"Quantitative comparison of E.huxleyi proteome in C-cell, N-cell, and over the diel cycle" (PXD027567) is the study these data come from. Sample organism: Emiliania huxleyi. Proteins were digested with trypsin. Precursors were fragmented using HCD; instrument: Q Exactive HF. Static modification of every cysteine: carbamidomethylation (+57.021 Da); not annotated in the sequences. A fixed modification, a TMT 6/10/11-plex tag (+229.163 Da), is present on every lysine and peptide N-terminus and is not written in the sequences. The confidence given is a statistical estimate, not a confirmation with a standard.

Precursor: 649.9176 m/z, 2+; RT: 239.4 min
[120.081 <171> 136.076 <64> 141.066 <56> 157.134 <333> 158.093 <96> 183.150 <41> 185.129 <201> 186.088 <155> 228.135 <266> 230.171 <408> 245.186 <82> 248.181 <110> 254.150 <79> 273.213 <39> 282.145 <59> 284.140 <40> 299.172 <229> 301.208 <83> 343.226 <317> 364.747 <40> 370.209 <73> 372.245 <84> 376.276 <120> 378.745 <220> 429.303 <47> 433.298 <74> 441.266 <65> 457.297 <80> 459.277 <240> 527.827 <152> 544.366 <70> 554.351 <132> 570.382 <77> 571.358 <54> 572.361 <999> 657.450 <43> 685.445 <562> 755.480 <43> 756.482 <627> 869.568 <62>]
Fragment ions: y2 245.186 | b1 301.208 | b2 372.245 | b3 459.277 | b4 572.361 | b5 685.445 | b6 756.482 | b7 869.568 | b3-H2O 441.266 | b4-H2O 554.351 | a1 273.213 | a4 544.366 | a5 657.450 | int(IA-CO) 157.134 | int(NA-CO) 158.093 | int(IA) 185.129 | int(NA) 186.088 | int(LN) 228.135 | int(ALN) 299.172 | int(ALNA) 370.209 | cleaved tag 230.171
Suggested sequence: AASLIALNALL
Estimated confidence: 0.99
Mods: only the fixed ones
Chemical formula: C57[13C]4H108N13[15N]O16
Calculated monoisotopic mass: 1297.8172 Da
Precursor error: +2.6 ppm
Share of listed intensity explained: 72%
Backbone bonds with an ion: 8 of 10
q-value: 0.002
Neutral mass: 1297.821 Da
Specificity: one end was not made by the enzyme
Residues the ladder does not order: N8-A9